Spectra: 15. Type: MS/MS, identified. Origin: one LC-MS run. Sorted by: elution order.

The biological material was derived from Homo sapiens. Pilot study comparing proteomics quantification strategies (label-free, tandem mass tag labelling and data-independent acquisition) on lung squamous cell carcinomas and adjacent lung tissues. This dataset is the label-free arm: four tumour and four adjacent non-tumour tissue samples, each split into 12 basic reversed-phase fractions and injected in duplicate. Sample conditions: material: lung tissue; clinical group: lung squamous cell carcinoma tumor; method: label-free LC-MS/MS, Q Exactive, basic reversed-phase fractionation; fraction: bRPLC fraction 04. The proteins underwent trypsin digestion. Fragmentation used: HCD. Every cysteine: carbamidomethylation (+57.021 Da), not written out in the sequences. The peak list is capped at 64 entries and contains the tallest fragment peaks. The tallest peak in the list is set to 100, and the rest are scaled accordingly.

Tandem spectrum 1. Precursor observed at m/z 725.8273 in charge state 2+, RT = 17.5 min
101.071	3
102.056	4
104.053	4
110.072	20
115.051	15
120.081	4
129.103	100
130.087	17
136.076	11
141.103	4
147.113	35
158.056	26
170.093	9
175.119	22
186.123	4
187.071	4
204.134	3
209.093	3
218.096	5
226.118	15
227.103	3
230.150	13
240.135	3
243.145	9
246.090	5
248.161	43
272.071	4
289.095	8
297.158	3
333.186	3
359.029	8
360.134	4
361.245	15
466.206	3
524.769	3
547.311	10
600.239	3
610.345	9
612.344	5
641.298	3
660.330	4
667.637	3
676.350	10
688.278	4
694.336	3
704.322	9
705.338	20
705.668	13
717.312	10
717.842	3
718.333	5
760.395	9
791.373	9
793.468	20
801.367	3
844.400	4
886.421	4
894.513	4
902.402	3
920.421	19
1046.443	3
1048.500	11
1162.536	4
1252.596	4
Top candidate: (+43.01)-NMNKEDEGEITK (confidence 0.99)
Fragment annotation:
147.113  y1
248.161  y2
361.245  y3
547.311  y5
676.350  y6
791.373  y7
920.421  y8
1048.500  y9
524.769  y9++
1162.536  y10
158.056  b1
289.095  b2
129.103  y1-H2O
130.087  y1-NH3
230.150  y2-H2O
902.402  y8-H2O
272.071  b2-NH3
717.312  precursor-NH3++
102.056  imm(E)
104.053  imm(M)

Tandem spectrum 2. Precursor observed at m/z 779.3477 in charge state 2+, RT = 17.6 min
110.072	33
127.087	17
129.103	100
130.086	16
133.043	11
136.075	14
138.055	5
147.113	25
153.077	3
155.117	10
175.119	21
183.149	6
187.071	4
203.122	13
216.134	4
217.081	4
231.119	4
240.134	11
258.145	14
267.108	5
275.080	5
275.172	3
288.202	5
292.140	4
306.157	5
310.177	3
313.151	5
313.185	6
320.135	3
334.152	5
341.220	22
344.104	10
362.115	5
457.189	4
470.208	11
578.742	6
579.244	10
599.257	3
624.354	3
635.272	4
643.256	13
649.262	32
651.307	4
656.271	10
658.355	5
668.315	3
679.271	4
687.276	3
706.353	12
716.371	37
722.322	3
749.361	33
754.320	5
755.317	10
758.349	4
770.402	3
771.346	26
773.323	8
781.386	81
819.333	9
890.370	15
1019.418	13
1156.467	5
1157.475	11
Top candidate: (+43.01)-VMKHEAYGECYK (confidence 0.99)
Fragment annotation:
147.113  y1
310.177  y2
470.208  y3
599.257  y4
656.271  y5
819.333  y6
890.370  y7
1019.418  y8
1156.467  y9
578.742  y9++
668.315  b5
129.103  y1-H2O
130.086  y1-NH3
722.322  b6-NH3
110.072  imm(H)
133.043  imm(C(cam))
136.075  imm(Y)

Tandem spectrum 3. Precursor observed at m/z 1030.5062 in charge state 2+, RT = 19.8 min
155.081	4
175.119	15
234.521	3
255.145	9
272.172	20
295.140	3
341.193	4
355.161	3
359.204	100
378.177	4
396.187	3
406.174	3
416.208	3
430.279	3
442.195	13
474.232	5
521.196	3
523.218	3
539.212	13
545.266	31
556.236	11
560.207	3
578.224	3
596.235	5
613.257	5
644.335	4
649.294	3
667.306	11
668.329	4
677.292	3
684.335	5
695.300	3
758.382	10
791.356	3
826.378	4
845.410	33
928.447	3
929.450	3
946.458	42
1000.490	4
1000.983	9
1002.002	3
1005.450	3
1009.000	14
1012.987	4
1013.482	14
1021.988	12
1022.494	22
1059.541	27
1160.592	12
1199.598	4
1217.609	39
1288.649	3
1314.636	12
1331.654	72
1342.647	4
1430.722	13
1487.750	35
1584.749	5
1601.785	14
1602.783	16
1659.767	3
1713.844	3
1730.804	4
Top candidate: (+43.01)-KGTENGVNGTLTSNVADSPR (confidence 0.99)
Fragment annotation:
175.119  y1
272.172  y2
359.204  y3
474.232  y4
545.266  y5
644.335  y6
758.382  y7
845.410  y8
946.458  y9
1059.541  y10
1160.592  y11
1217.609  y12
1331.654  y13
1430.722  y14
1487.750  y15
1601.785  y16
255.145  y2-NH3
341.193  y3-H2O
928.447  y9-H2O
1199.598  y12-H2O
1314.636  y13-NH3
1584.749  y16-NH3
442.195  b4-NH3
556.236  b5-NH3
613.257  b6-NH3
1021.988  precursor-NH3++
929.450  y9-H2O isotope
1022.494  precursor-NH3++ isotope
1602.783  y16 isotope

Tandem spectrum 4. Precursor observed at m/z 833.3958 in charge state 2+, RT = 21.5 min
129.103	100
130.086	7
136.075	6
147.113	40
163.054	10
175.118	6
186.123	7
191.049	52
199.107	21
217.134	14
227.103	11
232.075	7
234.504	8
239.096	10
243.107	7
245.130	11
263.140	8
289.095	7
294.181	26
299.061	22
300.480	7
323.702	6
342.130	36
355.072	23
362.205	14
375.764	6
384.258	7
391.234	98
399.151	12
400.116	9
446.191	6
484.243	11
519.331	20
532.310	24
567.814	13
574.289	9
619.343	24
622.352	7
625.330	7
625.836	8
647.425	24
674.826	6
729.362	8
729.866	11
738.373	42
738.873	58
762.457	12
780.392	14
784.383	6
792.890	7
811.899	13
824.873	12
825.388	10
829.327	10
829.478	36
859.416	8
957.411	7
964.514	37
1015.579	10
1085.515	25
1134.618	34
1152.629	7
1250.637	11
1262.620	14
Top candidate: (+43.01)-M(+15.99)PEDGLSDDKKPFK (confidence 0.99)
Fragment annotation:
147.113  y1
294.181  y2
391.234  y3
519.331  y4
647.425  y5
762.457  y6
964.514  y8
1134.618  y10
567.814  y10++
625.330  y11++
738.373  y13++
191.049  b1
129.103  y1-H2O
130.086  y1-NH3
729.362  y13-H2O++
729.866  y13-NH3++
163.054  a1
824.873  precursor-NH3++
342.130  int PED
399.151  int PEDG
446.191  int SDDK
625.836  y11++ isotope
738.873  y13++ isotope

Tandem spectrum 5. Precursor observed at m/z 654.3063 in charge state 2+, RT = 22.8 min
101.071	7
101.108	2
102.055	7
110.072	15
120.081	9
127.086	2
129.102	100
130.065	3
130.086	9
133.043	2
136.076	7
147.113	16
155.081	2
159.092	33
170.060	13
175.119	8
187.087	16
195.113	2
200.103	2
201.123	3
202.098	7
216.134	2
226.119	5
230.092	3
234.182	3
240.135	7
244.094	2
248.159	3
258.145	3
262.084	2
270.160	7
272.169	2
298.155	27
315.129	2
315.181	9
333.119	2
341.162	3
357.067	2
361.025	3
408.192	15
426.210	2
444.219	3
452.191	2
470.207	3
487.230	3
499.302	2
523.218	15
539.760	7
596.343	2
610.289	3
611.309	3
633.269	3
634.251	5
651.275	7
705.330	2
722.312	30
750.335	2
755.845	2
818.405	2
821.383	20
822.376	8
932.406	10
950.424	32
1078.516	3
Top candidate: (+43.01)-WKEVAQDCTK (confidence 0.99)
Fragment annotation:
147.113  y1
248.159  y2
408.192  y3
523.218  y4
651.275  y5
722.312  y6
821.383  y7
950.424  y8
1078.516  y9
539.760  y9++
230.092  b1
487.230  b3
129.102  y1-H2O
130.086  y1-NH3
633.269  y5-H2O
634.251  y5-NH3
932.406  y8-H2O
341.162  b2-NH3
470.207  b3-NH3
202.098  a1
200.103  int AQ
240.135  int KE-H2O
244.094  int QD
258.145  int KE
262.084  int CT
315.129  int AQD
101.071  imm(Q)
101.108  imm(K)
102.055  imm(E)
133.043  imm(C(cam))
159.092  imm(W)

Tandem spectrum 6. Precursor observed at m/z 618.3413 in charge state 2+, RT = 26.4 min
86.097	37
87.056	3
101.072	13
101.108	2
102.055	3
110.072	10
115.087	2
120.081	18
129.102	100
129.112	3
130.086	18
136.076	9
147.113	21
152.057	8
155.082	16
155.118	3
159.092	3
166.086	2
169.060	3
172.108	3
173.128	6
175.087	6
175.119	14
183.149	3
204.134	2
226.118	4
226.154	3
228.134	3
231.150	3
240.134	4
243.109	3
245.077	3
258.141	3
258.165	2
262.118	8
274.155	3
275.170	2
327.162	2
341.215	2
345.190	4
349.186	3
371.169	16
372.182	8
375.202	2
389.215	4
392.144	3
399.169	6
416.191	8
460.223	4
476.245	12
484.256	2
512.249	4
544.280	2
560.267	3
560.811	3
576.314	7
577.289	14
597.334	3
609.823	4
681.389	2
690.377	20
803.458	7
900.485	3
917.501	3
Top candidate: (+43.01)-KFNILTSNQK (confidence 0.99)
Fragment annotation:
147.113  y1
275.170  y2
389.215  y3
476.245  y4
577.289  y5
690.377  y6
803.458  y7
917.501  y8
172.108  b1
129.102  y1-H2O
130.086  y1-NH3
258.141  y2-NH3
372.182  y3-NH3
560.267  y5-NH3
900.485  y8-NH3
416.191  b3-NH3
609.823  precursor-NH3++
341.215  int NIL
375.202  int FNI
86.097  imm(L/I)
87.056  imm(N)
101.072  imm(Q)
101.108  imm(K)
120.081  imm(F)

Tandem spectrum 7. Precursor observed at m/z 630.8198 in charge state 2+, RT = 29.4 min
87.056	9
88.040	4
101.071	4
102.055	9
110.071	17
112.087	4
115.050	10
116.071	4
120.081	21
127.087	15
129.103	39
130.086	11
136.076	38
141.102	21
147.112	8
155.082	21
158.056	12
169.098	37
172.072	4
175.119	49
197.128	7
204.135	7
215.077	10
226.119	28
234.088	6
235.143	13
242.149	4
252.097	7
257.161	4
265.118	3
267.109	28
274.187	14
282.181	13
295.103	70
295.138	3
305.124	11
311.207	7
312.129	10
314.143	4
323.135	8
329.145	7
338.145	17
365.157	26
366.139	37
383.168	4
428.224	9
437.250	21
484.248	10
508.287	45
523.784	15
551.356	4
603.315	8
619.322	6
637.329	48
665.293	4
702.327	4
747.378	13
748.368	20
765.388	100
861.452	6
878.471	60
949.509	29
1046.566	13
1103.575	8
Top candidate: (+43.01)-NGPALQEAYVR (confidence 0.99)
Fragment annotation:
175.119  y1
274.187  y2
437.250  y3
508.287  y4
637.329  y5
765.388  y6
878.471  y7
949.509  y8
1046.566  y9
523.784  y9++
1103.575  y10
158.056  b1
215.077  b2
312.129  b3
383.168  b4
257.161  y2-NH3
619.322  y5-H2O
747.378  y6-H2O
748.368  y6-NH3
861.452  y7-NH3
295.103  b3-NH3
365.157  b4-H2O
366.139  b4-NH3
127.087  int GP-CO
141.102  int PA-CO
155.082  int GP
169.098  int PA
226.119  int GPA
242.149  int LQ
282.181  int PAL
329.145  int QEA
87.056  imm(N)
101.071  imm(Q)
102.055  imm(E)
112.087  imm(R-NH3)
136.076  imm(Y)

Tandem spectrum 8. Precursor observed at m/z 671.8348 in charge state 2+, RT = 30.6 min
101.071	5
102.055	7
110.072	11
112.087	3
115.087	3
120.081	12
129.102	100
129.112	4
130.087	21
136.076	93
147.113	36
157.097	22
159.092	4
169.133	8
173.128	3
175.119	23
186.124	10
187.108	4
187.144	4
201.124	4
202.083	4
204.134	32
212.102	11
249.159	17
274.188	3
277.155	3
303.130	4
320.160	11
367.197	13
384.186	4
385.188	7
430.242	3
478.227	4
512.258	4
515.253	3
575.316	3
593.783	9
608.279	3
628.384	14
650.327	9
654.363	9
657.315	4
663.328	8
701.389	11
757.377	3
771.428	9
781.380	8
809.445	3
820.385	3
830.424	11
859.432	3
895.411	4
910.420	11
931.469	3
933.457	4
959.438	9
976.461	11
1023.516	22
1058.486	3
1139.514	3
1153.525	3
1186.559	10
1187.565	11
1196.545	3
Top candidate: (+43.01)-LYLEREEYGK (confidence 0.99)
Fragment annotation:
147.113  y1
204.134  y2
367.197  y3
781.380  y6
910.420  y7
1023.516  y8
512.258  y8++
1186.559  y9
593.783  y9++
157.097  b1
320.160  b2
976.461  b7
1196.545  b9
130.087  y1-NH3
186.124  y2-H2O
187.108  y2-NH3
478.227  y4-H2O
959.438  b7-NH3
129.102  a1
663.328  precursor-NH3++
249.159  int YL-CO
277.155  int YL
102.055  imm(E)
112.087  imm(R-NH3)
129.112  imm(R)
136.076  imm(Y)
1187.565  y9 isotope

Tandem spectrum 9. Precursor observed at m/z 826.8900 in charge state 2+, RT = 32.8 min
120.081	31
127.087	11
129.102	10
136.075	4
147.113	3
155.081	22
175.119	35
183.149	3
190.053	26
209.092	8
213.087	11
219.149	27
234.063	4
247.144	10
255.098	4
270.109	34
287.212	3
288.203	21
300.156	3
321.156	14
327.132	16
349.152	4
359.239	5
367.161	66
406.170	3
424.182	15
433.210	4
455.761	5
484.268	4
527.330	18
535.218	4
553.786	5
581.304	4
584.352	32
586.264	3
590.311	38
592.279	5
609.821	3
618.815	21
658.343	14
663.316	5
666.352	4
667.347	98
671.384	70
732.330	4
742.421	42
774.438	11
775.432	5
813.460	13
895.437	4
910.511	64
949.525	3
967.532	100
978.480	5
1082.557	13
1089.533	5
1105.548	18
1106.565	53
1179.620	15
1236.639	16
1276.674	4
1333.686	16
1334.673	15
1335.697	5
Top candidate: (+43.01)-M(+15.99)EPGPDGPAASGPAAIR (confidence 0.99)
Fragment annotation:
175.119  y1
288.203  y2
359.239  y3
527.330  y5
584.352  y6
671.384  y7
742.421  y8
813.460  y9
910.511  y10
455.761  y10++
967.532  y11
484.268  y11++
1082.557  y12
1179.620  y13
590.311  y13++
1236.639  y14
618.815  y14++
1333.686  y15
667.347  y15++
949.525  y11-H2O
581.304  y13-H2O++
609.821  y14-H2O++
658.343  y15-H2O++
127.087  int PG-CO
155.081  int PG
213.087  int PD
270.109  int GPD
327.132  int GPDG
367.161  int PGPD
424.182  int PGPDG

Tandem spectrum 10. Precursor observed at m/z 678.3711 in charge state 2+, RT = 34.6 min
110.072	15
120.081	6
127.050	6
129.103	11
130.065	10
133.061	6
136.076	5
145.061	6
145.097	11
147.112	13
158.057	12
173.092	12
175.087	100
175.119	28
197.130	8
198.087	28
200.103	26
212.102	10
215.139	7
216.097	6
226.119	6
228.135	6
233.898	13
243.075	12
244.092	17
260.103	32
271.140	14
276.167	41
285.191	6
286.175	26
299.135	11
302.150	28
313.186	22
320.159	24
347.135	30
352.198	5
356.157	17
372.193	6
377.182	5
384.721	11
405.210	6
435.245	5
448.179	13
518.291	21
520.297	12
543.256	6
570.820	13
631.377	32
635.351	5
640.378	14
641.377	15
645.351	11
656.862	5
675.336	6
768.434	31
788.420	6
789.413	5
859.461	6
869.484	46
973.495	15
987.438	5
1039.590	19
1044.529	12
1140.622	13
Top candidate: (+43.01)-TATGLTHIIETR (confidence 0.99)
Fragment annotation:
175.119  y1
276.167  y2
405.210  y3
518.291  y4
631.377  y5
768.434  y6
384.721  y6++
869.484  y7
435.245  y7++
1039.590  y9
520.297  y9++
570.820  y10++
145.061  b1
216.097  b2
198.087  b2-H2O
299.135  b3-H2O
356.157  b4-H2O
352.198  int LTH
110.072  imm(H)

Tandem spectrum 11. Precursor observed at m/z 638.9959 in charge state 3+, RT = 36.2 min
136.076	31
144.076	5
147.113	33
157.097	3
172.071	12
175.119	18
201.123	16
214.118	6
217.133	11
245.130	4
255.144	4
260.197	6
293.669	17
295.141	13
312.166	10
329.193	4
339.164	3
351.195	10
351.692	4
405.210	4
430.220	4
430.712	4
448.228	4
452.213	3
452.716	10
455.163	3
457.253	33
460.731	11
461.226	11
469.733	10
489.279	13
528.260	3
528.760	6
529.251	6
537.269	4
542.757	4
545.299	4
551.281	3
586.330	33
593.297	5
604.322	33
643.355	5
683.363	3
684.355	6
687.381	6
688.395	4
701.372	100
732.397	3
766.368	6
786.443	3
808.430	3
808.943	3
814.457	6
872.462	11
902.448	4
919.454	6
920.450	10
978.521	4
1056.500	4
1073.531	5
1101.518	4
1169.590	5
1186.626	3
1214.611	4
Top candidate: (+43.01)-QQHRPFTYLPFGAGPR (confidence 0.99)
Fragment annotation:
175.119  y1
329.193  y3
457.253  y5
604.322  y6
701.372  y7
351.195  y7++
814.457  y8
808.430  y14++
872.462  y15++
172.071  b1
593.297  b4
469.733  b7++
1101.518  b8
1214.611  b9
255.144  y2-NH3
312.166  y3-NH3
684.355  y7-NH3
920.450  b7-H2O
460.731  b7-H2O++
461.226  b7-NH3++
542.757  b8-NH3++
144.076  a1
1073.531  a8
217.133  int PF-CO
245.130  int PF
136.076  imm(Y)

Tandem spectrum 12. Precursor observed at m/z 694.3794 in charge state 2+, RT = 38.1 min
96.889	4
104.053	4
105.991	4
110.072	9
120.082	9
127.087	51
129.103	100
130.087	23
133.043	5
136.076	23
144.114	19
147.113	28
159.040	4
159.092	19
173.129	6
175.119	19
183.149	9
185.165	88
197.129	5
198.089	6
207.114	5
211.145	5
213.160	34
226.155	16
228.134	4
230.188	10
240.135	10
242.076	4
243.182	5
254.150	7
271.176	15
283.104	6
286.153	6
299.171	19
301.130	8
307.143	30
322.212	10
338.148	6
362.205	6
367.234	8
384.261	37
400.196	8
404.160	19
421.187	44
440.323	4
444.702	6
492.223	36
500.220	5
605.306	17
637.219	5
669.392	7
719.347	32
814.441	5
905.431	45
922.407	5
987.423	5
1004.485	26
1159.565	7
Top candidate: (+43.01)-LVKVWNLANCK (confidence 0.90) / LVK(+43.01)VWNLANCK (confidence 0.10)
Fragment annotation (best match):
147.113  y1
307.143  y2
421.187  y3
492.223  y4
605.306  y5
719.347  y6
905.431  y7
384.261  b3
130.087  y1-NH3
404.160  y3-NH3
444.702  y7-NH3++
367.234  b3-NH3
129.103  a1
228.134  int NL
286.153  int VW
299.171  int NLA
301.130  int WN
400.196  int VWN
133.043  imm(C(cam))
159.092  imm(W)

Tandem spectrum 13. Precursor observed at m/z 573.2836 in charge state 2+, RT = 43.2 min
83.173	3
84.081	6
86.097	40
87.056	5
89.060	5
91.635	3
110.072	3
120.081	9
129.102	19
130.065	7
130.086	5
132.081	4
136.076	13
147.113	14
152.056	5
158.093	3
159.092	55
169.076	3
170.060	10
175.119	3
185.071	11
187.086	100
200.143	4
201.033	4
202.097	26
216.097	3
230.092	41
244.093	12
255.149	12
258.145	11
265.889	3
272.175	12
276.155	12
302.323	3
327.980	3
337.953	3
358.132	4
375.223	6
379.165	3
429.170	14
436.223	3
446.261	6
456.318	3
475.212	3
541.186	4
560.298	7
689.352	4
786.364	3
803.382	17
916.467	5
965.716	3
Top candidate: (+43.01)-WLNENAVEK (confidence 0.99)
Fragment annotation:
147.113  y1
276.155  y2
375.223  y3
446.261  y4
560.298  y5
689.352  y6
803.382  y7
916.467  y8
230.092  b1
129.102  y1-H2O
130.086  y1-NH3
258.145  y2-H2O
786.364  y7-NH3
202.097  a1
216.097  int NE-CO
244.093  int NE
358.132  int NEN
429.170  int NENA
84.081  imm(K-NH3)
86.097  imm(L/I)
87.056  imm(N)
159.092  imm(W)

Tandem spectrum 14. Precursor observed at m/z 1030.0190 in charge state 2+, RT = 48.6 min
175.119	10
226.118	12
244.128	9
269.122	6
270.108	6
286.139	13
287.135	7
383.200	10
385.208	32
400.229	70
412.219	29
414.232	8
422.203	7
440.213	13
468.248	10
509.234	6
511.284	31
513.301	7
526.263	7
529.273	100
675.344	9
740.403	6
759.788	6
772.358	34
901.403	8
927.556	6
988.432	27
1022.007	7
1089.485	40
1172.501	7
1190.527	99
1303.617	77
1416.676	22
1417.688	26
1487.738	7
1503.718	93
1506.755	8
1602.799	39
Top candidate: (+43.01)-KDGLVSLLTTSEGADEPQR (confidence 0.99)
Fragment annotation:
175.119  y1
400.229  y3
529.273  y4
772.358  y7
901.403  y8
988.432  y9
1089.485  y10
1190.527  y11
1303.617  y12
1503.718  y14
1602.799  y15
287.135  b2
383.200  y3-NH3
269.122  b2-H2O
270.108  b2-NH3
440.213  b4-NH3
226.118  int PQ
286.139  int DGL
385.208  int DGLV

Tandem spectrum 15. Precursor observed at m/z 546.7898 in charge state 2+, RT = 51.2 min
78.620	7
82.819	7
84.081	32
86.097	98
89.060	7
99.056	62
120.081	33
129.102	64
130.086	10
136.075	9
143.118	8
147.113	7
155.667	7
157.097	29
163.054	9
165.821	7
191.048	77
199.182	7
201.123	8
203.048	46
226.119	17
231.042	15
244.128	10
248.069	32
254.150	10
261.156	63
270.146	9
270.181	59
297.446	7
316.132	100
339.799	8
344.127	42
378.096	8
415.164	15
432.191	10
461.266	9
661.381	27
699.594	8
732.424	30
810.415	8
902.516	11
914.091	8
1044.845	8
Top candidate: (+43.01)-M(+15.99)GLALSSLNK (confidence 0.99)
Fragment annotation:
147.113  y1
261.156  y2
461.266  y4
661.381  y6
732.424  y7
902.516  y9
191.048  b1
248.069  b2
432.191  b4
129.102  y1-H2O
130.086  y1-NH3
244.128  y2-NH3
163.054  a1
84.081  imm(K-NH3)
86.097  imm(L/I)